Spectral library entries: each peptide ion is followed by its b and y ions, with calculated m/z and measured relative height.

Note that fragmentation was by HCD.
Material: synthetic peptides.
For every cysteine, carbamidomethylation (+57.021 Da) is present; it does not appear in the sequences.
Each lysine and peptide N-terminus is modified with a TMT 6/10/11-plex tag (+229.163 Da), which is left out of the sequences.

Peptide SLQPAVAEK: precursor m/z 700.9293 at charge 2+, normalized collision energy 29
(317.202 14) b1
(376.276 15) y1
(430.286 23) b2
(505.318 8) y2
(558.345 96) b3
(576.355 20) y3
(675.424 7) y4
(726.435 6) b5
(746.461 5) y5
(825.503 13) b6
(843.514 100) y6
(896.540 6) b7
(971.572 13) y7
(1025.583 15) b8
(1084.656 12) y8

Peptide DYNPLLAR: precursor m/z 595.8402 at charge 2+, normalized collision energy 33
(175.119 88) y1
(342.214 12) y6²⁺
(345.197 38) b1
(508.260 12) b2
(569.377 25) y5
(622.303 100) b3
(832.440 25) b5
(846.483 25) y7
(945.524 12) b6

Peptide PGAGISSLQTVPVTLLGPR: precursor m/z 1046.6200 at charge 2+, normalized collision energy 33
(175.119 8) y1
(272.172 10) y2
(327.223 6) b1
(329.193 20) y3
(384.244 28) b2
(442.277 5) y4
(455.282 53) b3
(512.303 43) b4
(555.361 11) y5
(625.387 73) b5
(656.409 11) y6
(712.419 32) b6
(799.451 26) b7
(852.530 100) y8
(912.535 28) b8
(951.599 17) y9
(1040.594 29) b9
(1052.646 34) y10
(1141.641 30) b10
(1180.705 31) y11
(1240.710 53) b11
(1293.789 15) y12
(1380.821 16) y13
(1467.853 38) y14
(1637.958 18) y16

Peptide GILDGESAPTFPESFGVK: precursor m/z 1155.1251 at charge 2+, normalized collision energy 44
(287.192 76) b1
(376.276 55) y1
(400.276 64) b2
(475.344 11) y2
(513.360 31) b3
(532.366 29) y3
(628.387 100) b4
(679.434 14) y4
(685.408 22) b5
(766.466 19) y5
(814.451 53) b6
(895.509 3) y6
(901.483 46) b7
(972.520 24) b8
(992.561 24) y7
(1069.573 3) b9
(1139.630 4) y8
(1170.620 4) b10
(1337.730 4) y10
(1408.767 1) y11

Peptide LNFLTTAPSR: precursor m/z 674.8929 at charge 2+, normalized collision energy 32
(175.119 75) y1
(343.254 100) b1
(359.204 25) y3
(457.297 25) b2
(604.366 25) b3
(632.336 25) y6
(717.450 25) b4
(745.420 25) y7
(818.497 25) b5
(892.489 25) y8
(919.545 25) b6
(990.582 50) b7
(1006.532 75) y9
(1174.667 25) b9

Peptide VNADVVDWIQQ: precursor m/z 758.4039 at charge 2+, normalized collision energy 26
(147.076 21) y1
(275.135 27) y2
(388.219 6) y3
(574.298 2) y4
(629.346 8) b4
(728.414 23) b5
(827.482 28) b6
(942.509 100) b7
(1128.589 59) b8
(1241.673 60) b9
(1369.731 16) b10

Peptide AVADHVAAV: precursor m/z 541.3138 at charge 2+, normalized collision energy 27
(189.123 3) y2
(260.160 2) y3
(359.229 2) y4
(362.203 91) b5²⁺
(411.737 77) b6²⁺
(447.256 100) b7²⁺
(482.774 67) b8²⁺
(586.340 6) b4
(723.399 6) b5
(822.467 2) b6

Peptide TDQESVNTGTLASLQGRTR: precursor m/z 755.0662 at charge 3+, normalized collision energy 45
(175.119 39) y1
(216.638 1) y3²⁺
(245.148 1) y4²⁺
(276.167 14) y2
(331.218 18) b1
(365.720 1) y6²⁺
(409.236 4) y7²⁺
(432.268 3) y3
(444.754 3) y8²⁺
(446.245 100) b2
(489.289 7) y4
(501.296 5) y9²⁺
(551.820 2) y10²⁺
(574.303 60) b3
(580.331 3) y11²⁺
(617.348 6) y5
(630.855 2) y12²⁺
(687.876 2) y13²⁺
(703.346 85) b4
(730.432 4) y6
(737.410 2) y14²⁺
(780.926 3) y15²⁺
(790.378 96) b5
(817.464 8) y7
(888.501 12) y8
(889.446 32) b6
(909.477 5) y17²⁺
(1001.585 5) y9
(1003.489 24) b7
(1102.633 2) y10
(1159.654 5) y11
(1161.558 4) b9
(1260.702 3) y12
(1262.606 3) b10
(1374.745 2) y13

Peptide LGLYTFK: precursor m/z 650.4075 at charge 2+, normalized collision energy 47
(343.254 54) b1
(376.276 48) y1
(400.276 100) b2
(513.360 44) b3
(523.344 23) y2
(624.392 15) y3
(676.423 17) b4
(777.471 5) b5
(787.455 7) y4
(900.539 1) y5
(957.561 4) y6

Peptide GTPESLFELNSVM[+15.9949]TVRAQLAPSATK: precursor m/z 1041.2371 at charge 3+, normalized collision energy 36
(287.192 31) b1
(376.276 88) y1
(388.239 94) b2
(477.323 31) y2
(548.361 19) y3
(614.335 25) b4
(636.385 12) y10²⁺
(685.919 31) y11²⁺
(701.367 31) b5
(732.445 100) y5
(736.443 12) y12²⁺
(803.482 38) y6
(814.451 50) b6
(916.567 19) y7
(960.033 6) y16²⁺
(961.519 25) b7
(1090.562 44) b8
(1115.662 19) y9
(1154.630 19) y19²⁺
(1203.646 25) b9
(1287.675 19) b22²⁺
(1317.689 12) b10
(1367.736 19) y23²⁺

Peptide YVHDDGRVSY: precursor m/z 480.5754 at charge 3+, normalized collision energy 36
(182.081 7) y1
(269.113 4) y2
(315.184 11) b3²⁺
(372.698 10) b4²⁺
(393.234 76) b1
(430.211 6) b5²⁺
(458.722 3) b6²⁺
(474.712 10) y8²⁺
(492.302 100) b2
(524.246 1) y9²⁺
(536.772 3) b7²⁺
(581.304 34) y5
(629.361 3) b3
(696.331 27) y6
(744.388 2) b4
(811.358 38) y7
(859.415 1) b5
(948.417 4) y8

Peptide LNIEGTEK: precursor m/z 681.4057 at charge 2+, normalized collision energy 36
(343.254 79) b1
(376.276 66) y1
(457.297 100) b2
(505.318 27) y2
(570.381 40) b3
(606.366 16) y3
(663.387 87) y4
(699.424 63) b4
(756.445 15) b5
(792.430 71) y5
(857.493 16) b6
(905.514 29) y6
(986.536 26) b7
(1019.557 61) y7